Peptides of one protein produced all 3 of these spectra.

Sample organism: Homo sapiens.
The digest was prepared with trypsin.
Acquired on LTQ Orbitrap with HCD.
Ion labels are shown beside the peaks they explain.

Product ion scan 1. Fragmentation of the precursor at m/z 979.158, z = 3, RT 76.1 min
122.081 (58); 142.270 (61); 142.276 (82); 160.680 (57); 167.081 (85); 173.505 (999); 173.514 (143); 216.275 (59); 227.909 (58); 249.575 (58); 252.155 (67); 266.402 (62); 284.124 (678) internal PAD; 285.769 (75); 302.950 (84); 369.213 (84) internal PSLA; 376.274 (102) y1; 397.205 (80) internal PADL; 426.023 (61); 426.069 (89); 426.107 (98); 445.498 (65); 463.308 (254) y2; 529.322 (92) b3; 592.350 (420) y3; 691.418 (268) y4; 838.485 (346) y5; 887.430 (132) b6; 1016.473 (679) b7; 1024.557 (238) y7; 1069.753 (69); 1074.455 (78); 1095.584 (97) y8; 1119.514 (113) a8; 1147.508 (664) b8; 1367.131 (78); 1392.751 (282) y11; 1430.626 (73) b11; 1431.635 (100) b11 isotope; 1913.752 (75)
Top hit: [+229.1629]-AEVENDEMPADLPSLAADFVESK[+229.1629]
Probability correct: 99%
Lower-ranked matches: none in contention

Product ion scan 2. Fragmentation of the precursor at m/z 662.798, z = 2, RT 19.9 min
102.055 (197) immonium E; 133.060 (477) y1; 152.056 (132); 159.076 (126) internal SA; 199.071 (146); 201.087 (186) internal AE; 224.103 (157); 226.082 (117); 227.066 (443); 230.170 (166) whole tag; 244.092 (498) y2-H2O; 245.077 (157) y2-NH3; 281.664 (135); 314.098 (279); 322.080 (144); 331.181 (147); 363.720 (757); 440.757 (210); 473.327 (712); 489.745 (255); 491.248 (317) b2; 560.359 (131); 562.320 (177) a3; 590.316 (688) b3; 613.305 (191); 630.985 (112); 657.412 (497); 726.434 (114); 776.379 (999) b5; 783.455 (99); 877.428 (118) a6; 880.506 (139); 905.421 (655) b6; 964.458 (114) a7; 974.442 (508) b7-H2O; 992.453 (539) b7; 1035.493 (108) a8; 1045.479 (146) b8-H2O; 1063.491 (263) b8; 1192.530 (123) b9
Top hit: [+229.1629]-TC[+57.0215]VADESAEN
Probability correct: 99%
Lower-ranked matches: none in contention

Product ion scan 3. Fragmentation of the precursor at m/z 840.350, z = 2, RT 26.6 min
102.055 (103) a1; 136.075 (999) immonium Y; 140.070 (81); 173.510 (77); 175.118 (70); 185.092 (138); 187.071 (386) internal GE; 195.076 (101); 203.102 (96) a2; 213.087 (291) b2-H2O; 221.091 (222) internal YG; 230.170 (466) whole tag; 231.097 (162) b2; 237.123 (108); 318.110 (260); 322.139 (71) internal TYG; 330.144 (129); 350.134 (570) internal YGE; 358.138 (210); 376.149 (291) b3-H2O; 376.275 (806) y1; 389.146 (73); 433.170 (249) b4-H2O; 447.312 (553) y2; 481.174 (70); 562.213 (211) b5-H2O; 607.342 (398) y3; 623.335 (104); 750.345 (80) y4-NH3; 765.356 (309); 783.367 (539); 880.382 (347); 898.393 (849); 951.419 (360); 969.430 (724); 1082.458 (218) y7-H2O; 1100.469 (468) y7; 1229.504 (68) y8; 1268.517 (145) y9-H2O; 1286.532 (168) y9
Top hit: ETYGEM[+15.9949]ADC[+57.0215]C[+57.0215]AK[+229.1629]
Probability correct: 99%
Lower-ranked matches: none in contention

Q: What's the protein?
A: Albumin (ALB, P02768).

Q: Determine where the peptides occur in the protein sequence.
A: TCVADESAEN (76-85), ETYGEMADCCAK (106-117), AEVENDEMPADLPSLAADFVESK (315-337).

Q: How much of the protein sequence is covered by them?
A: 7% (45 of 609 residues).